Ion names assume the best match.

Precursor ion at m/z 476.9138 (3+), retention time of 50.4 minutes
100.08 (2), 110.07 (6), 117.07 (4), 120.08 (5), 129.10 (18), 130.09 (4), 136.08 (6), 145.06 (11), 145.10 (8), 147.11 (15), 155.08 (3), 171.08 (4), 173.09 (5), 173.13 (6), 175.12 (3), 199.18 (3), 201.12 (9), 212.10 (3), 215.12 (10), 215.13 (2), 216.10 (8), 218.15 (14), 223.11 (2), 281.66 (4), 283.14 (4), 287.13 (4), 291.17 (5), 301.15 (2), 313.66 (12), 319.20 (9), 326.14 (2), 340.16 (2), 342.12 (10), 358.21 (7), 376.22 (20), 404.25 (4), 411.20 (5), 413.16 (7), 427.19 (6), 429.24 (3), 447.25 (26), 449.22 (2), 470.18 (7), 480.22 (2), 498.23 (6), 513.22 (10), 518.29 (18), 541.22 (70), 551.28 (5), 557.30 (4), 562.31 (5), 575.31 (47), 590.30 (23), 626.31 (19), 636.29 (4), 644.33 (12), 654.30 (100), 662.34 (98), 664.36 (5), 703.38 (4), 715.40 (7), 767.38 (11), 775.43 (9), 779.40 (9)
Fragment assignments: 110.07 [imm(H)] | 117.07 [SG-28 internal] | 129.10 [y1-18] | 130.09 [y1-17] | 145.06 [SG internal] | 145.10 [TA-28 internal] | 147.11 [y1] | 155.08 [TA-18 internal] | 173.09 [TA internal] | 201.12 [y2-17] | 215.13 [y5-18(2+)] | 216.10 [SGA internal] | 218.15 [y2] | 287.13 [SGAA internal] | 301.15 [AAGT internal] | 319.20 [y3] | 342.12 [b3] | 358.21 [y4-18] | 376.22 [y4] | 413.16 [b4] | 429.24 [y5-18] | 447.25 [y5] | 470.18 [b5] | 513.22 [a6] | 518.29 [y6] | 541.22 [b6] | 557.30 [y7-18] | 575.31 [y7] | 590.30 [b7-64] | 626.31 [a7] | 636.29 [b7-18] | 644.33 [y8-18] | 654.30 [b7] | 662.34 [y8] | 703.38 [b8-64] | 767.38 [b8] | 775.43 [y9]
Shortlist:
  M[Oxidation]GHAGAIISGAAGTAK (prob. 99%)
Molecular formula: C59H101N19O20S
Precursor mass error: +0.3 ppm
Matched intensity: 83%
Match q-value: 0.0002
Observed mass: 1427.720 Da
Order taken from the database: M1-H3

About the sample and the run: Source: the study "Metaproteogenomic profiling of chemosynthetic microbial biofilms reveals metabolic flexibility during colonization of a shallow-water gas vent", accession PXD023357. Sample conditions: organism: microbial mat metagenome (Epsilon- and Gammaproteobacteria); material: filamentous microbial biofilm; setting: shallow-water marine gas vent, about 3 m depth; extract: total protein, Laemmli buffer and urea, in-gel trypsin digest; method: label-free nanoLC-MS/MS, C18, Q Exactive HF, data-dependent acquisition. Proteolysis: trypsin.